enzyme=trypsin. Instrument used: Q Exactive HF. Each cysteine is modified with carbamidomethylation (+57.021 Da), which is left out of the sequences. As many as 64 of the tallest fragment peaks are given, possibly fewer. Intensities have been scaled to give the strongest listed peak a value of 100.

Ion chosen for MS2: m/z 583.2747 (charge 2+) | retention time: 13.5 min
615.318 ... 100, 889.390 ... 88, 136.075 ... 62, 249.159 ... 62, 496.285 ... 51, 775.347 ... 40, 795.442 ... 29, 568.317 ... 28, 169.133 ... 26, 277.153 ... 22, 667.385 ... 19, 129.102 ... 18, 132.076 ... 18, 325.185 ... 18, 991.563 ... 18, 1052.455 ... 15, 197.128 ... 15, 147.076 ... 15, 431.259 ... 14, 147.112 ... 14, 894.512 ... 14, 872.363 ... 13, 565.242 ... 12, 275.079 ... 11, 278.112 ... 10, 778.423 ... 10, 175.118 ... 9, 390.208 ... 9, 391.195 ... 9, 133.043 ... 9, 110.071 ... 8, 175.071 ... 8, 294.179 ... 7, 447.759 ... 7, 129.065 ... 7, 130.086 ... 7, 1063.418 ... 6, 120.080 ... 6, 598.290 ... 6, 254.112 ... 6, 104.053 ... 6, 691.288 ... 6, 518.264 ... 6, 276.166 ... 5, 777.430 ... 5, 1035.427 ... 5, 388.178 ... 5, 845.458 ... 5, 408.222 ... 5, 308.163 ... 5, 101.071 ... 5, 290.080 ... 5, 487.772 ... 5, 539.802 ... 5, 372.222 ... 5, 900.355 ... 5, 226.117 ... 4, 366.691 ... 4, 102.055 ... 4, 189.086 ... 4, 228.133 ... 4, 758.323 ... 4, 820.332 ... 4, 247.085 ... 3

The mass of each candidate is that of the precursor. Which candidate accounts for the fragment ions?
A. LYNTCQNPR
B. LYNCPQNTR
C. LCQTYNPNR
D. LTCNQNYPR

Result: B, LYNCPQNTR. A count of matched b and y ions gives 7 for A, 12 for B, 2 for C and 2 for D.

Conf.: confident
Labelled peaks: y1 175.118, y2 276.166, y3 390.208, y4 518.264, y5 615.318, y5++ 308.163, y6 775.347, y6++ 388.178, y7 889.390, y8 1052.455, b2 277.153, b3 391.195, y5-NH3 598.290, y8-NH3 1035.427, b6-H2O 758.323, b7-H2O 872.363, a2 249.159, int. PQ 226.117, int. NC-CO 247.085, int. NC 275.079, int. YN 278.112, imm. Q 101.071, imm. C(cam) 133.043, imm. Y 136.075